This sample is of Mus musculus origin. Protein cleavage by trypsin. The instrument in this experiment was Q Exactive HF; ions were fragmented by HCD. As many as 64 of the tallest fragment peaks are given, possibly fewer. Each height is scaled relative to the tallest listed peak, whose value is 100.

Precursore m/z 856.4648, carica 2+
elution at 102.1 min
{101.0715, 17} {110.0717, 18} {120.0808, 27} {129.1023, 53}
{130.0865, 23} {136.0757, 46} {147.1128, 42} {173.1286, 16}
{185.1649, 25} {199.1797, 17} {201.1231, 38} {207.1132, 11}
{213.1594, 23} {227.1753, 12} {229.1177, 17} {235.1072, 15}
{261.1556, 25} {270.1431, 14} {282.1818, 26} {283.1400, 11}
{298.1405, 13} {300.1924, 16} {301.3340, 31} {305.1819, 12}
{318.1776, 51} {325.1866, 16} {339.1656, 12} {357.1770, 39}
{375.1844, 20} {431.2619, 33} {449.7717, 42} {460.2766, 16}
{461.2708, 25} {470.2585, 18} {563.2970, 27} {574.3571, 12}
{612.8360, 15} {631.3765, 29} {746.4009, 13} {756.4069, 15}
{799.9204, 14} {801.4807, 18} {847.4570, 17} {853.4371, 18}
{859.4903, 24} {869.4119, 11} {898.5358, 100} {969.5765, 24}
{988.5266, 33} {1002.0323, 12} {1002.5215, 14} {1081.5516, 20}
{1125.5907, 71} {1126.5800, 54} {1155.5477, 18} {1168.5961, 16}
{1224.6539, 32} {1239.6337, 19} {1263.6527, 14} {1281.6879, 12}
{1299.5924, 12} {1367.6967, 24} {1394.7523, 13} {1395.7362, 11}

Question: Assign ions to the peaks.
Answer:
147.1128: y1 +K
261.1556: y2 +N
318.1776: y3 +G
431.2619: y4 +L
631.3765: y6 +SI
746.4009: y7 +D
859.4903: y8 +I
988.5266: y9 +E
1125.5907: y10 +H
563.2970: y10^2
1224.6539: y11 +V
612.8360: y11^2
756.4069: y14^2 +SSI
799.9204: y15^2 +S
201.1231: b2 +LS
375.1844: b4 +SS
853.4371: b8
1081.5516: b10 +ID
1168.5961: b11 +S
1281.6879: b12 +I
1394.7523: b13 +L
129.1023: y1-H2O
130.0865: y1-NH3
270.1431: b3-H2O
357.1770: b4-H2O
470.2585: b5-H2O
1263.6527: b12-H2O
173.1286: a2
847.4570: prec-H2O^2
185.1649: internal IV-CO
199.1797: internal IL-CO
213.1594: internal IV
227.1753: internal IL
229.1177: internal ID
282.1818: internal SIV-H2O
300.1924: internal SIV
110.0717: H immonium

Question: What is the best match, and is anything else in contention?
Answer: LSSSIVHEIDSILGNK (99%)

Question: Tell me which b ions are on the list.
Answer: b2, b4, b8, b10, b11, b12 and b13.

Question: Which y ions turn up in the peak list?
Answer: y1, y2, y3, y4, y6, y7, y8, y9, y10, y11, y14 and y15.

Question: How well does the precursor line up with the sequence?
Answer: Error in ppm: -0.1 (calculated m/z 856.4649).